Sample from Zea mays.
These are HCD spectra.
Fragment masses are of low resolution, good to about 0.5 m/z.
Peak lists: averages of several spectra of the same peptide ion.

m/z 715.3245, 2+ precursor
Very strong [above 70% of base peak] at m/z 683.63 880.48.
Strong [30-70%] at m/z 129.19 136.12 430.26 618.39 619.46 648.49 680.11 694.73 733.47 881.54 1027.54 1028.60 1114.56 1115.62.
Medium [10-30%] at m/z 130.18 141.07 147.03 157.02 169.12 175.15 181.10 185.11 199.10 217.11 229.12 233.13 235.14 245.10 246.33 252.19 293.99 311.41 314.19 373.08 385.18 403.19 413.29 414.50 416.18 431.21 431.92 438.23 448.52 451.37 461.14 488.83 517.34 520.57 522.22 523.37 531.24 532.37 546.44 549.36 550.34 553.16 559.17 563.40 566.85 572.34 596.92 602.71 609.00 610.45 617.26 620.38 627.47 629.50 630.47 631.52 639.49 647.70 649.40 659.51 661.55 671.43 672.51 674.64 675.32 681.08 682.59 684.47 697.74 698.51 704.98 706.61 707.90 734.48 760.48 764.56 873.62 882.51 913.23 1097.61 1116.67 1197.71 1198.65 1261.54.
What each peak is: 880.48 (y8), 618.39 (y6), 1114.56 (y10), 680.11 (y12^2), 733.47 (y7), 881.54 (y8 M+1), 1027.54 (y9), 430.26 (y4), 1028.60 (y9 M+1), 734.48 (y7 M+1), 141.07 (a2), 175.15 (y1), 1198.65 (b11), 169.12 (b2), 706.61 (prec-18^2), 531.24 (y5), 385.18 (b4-18), 522.22 (a5), 403.19 (b4), 1261.54 (y11), 413.29 (y4-17), 1097.61 (b10), 631.52 (y11^2)
Suggested sequence: APM(ox)SFFDSTPTGR, 98%
Modified residues: oxidation on M3; Bonds covered: 12 of 12